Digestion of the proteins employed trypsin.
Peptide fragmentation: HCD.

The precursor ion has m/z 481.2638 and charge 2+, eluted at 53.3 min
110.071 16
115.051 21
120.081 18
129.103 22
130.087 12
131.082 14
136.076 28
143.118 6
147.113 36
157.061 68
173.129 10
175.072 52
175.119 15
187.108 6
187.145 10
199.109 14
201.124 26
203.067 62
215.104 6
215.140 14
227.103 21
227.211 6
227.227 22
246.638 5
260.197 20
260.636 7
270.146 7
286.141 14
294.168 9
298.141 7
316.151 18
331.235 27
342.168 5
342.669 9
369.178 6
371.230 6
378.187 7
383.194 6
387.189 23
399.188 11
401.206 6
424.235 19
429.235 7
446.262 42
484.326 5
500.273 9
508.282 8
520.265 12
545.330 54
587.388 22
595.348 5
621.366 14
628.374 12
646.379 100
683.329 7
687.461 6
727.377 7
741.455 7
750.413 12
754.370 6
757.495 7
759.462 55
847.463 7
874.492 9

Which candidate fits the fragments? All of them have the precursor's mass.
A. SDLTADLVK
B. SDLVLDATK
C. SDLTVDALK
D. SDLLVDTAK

C, peptide SDLTVDALK. Ion matches (b and y): 7 for A, 6 for B, 10 for C and 7 for D.

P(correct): 0.99
Peak identities: 147.113 [y1], 260.197 [y2], 331.235 [y3], 446.262 [y4], 545.330 [y5], 646.379 [y6], 759.462 [y7], 874.492 [y8], 203.067 [b2], 316.151 [b3], 129.103 [y1-18], 130.087 [y1-17], 429.235 [y4-17], 628.374 [y6-18], 741.455 [y7-18], 371.230 [y7-18^2+], 298.141 [b3-18], 399.188 [b4-18], 175.072 [a2], 173.129 [internal TV-28], 187.108 [internal VD-28], 187.145 [internal LT-28], 201.124 [internal TV], 215.104 [internal VD], 215.140 [internal LT], 286.141 [internal VDA], 387.189 [internal TVDA]